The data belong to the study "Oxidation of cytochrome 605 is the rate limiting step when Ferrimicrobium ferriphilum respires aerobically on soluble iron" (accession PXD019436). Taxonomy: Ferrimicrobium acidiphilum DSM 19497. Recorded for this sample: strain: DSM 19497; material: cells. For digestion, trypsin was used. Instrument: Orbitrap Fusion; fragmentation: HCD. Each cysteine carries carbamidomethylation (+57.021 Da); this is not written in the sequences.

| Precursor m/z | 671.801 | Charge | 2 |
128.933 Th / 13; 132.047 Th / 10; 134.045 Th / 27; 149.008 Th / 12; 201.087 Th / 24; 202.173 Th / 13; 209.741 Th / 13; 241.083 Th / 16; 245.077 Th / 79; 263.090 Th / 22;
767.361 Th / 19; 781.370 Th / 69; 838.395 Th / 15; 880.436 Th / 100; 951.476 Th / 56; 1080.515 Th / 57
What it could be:
#1 IAAHQMEVAEED 90%
Formula: C55H87N15O22S
Calculated monoisotopic mass: 1341.5871 Da
Matched intensity: 80%
Backbone bonds with an ion: 5 of 11
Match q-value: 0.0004
Cleavage: one end was not made by the enzyme
Order not shown by the fragments: I1-E7
Annotated peaks: y1 +D = 134.045, y2 +E = 263.090, b7 = 781.370, b8 +V = 880.436, b9 +A = 951.476, b10 +E = 1080.515, y2-H2O = 245.077, int AE = 201.087